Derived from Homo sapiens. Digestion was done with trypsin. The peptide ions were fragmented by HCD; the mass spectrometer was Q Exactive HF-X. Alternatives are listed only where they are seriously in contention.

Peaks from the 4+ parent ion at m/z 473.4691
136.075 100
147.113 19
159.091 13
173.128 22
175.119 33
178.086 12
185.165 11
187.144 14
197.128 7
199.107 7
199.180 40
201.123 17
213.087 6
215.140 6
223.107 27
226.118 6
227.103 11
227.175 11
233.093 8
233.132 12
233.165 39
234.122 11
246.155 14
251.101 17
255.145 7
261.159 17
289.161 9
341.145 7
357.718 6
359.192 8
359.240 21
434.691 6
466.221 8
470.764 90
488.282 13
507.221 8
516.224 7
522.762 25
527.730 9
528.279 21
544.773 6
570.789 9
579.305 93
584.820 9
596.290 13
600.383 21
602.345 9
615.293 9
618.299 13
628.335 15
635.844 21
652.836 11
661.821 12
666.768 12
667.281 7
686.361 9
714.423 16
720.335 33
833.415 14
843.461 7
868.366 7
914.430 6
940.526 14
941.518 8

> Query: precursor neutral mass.
The value is 1889.847 Da, the product of (m/z − 1.00728) and 4.

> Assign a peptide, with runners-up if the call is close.
MAHRDQEWYDAEIAR
Probability correct: 99%

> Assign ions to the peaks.
175.119 (y1 +R), 246.155 (y2 +A), 359.240 (y3 +I), 488.282 (y4 +E), 868.366 (b7), 434.691 (b7^2), 527.730 (b8^2 +W), 666.768 (b10^2 +YD), 136.075 (immonium Y), 159.091 (immonium W)

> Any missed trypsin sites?
n = 1; after R4.

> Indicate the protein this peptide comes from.
Coiled-coil domain-containing protein 50 (CCDC50, Q8IVM0), residues 166 to 180.

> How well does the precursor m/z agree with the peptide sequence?
Taking 473.4692 as the calculated m/z, the error equals -0.3 ppm.

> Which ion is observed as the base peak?
What appears at m/z 136.075 is immonium Y, namely the immonium ion of tyrosine.